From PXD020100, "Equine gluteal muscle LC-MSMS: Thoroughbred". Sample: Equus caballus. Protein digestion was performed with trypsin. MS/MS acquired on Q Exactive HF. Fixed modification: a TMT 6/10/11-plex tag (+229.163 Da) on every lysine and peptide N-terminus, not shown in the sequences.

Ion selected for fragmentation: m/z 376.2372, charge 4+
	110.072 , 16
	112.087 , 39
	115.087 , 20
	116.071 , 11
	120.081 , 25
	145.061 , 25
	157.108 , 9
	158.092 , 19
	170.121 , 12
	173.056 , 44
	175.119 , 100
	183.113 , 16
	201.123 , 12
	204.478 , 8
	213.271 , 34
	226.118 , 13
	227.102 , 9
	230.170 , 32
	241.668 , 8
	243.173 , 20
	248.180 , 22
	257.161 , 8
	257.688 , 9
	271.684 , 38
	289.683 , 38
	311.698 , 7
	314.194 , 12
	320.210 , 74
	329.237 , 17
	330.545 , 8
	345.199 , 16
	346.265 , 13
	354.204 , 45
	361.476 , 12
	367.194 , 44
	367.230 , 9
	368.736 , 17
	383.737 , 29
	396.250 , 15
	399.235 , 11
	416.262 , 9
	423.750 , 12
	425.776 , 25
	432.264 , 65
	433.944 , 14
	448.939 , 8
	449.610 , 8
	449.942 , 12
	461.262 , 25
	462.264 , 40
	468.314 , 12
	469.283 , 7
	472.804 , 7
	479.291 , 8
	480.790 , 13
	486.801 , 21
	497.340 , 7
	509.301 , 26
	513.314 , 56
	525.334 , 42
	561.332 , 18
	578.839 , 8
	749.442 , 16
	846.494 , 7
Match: VRGPPPRPQLR (99%)
Mods: only the fixed ones
Chemical formula: C64[13C]4H117N22[15N]O15
Mass error: -0.5 ppm
Taxon: Equus caballus
Ion assignments: R-NH3 immonium at 112.09, y1-H2O at 157.11, y1-NH3 at 158.09, y1 at 175.12, internal PQ at 226.12, tag ion at 230.17, b2^2 at 243.17, y4^2 at 257.16, b3^2 at 271.68, b4-NH3^2 at 311.70, b4^2 at 320.21, b1 at 329.24, b7^3 at 330.55, b5^2 at 368.74, y6^2 at 383.74, y3-NH3 at 399.24, y3 at 416.26, y7-NH3^2 at 423.75, y7^2 at 432.26, b2-NH3 at 468.31, y8^2 at 480.79, b7-NH3^2 at 486.80, y9^2 at 509.30, y4 at 513.31, b3-NH3 at 525.33, y10-NH3^2 at 578.84, y6-NH3 at 749.44, y7-NH3 at 846.49